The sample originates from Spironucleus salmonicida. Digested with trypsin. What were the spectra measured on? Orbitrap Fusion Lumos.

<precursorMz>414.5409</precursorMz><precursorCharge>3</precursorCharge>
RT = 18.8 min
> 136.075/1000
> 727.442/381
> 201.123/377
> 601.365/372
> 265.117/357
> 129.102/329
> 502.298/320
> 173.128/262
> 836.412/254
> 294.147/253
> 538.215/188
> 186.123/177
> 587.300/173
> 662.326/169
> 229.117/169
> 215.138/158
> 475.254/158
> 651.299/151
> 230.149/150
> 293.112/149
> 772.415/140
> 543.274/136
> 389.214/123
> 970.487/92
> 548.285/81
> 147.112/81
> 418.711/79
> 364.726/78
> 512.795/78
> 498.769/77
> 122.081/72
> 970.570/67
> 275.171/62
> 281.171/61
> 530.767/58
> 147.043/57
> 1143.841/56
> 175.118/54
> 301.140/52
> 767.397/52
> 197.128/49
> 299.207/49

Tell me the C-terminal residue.
That is lysine (K).

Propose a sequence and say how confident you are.
YEIGKIEDM[+15.9949]K 99%

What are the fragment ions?
y1-H2O 129.102, imm(Y) 136.075, y1 147.112, y2-CH4SO 230.149, a2 265.117, b2 293.112, y2 294.147, internal IGK 299.207, y7++ 418.711, y8++ 475.254, y9-H2O++ 530.767, y4 538.215, y5-CH4SO 587.300, y5 651.299, y7-CH4SO 772.415, y7 836.412

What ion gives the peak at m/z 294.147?
You are looking at y2 at m/z 294.147, which corresponds to the last 2 residues (MK), charge 1+.

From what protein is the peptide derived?
MORN repeat-containing protein (SS50377_17979, V6LDT1), residues 267 to 276.